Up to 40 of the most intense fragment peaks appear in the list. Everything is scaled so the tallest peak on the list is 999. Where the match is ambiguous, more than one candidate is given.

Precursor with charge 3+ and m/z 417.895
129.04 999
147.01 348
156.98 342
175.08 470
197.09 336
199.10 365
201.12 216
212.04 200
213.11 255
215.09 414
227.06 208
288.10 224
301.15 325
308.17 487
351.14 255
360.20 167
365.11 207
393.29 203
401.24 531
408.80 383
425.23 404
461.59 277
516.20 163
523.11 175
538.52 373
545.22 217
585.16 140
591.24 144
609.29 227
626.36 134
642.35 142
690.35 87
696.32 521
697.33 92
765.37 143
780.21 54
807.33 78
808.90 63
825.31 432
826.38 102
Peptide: ELSPESALHIR (confidence 0.99)
Mods: none | Theoretical neutral mass: 1250.6619 Da | Cleavages seen: 7 of 10 | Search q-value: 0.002 | Organism: Xenopus laevis | Observed mass: 1250.663 Da
Peak annotations:
696.32 y6
308.17 y8³⁺
175.08 y1
825.31 y7
215.09 a2
425.23 y3
156.98 y1-H2O
461.59 y8²⁺
213.11 y3²⁺
609.29 y5
288.10 y2
826.38 y7+i
697.33 y6+i
807.33 y7-H2O

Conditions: This sample is of Xenopus laevis origin. Recorded for this sample: material: egg extract; extract: biotinylated H3.3 N-terminal tail peptide pull-down, streptavidin beads. Peptides were generated by digestion with trypsin. Instrument: Orbitrap Fusion (fragmentation by HCD). Fragment tolerance: 0.5 m/z.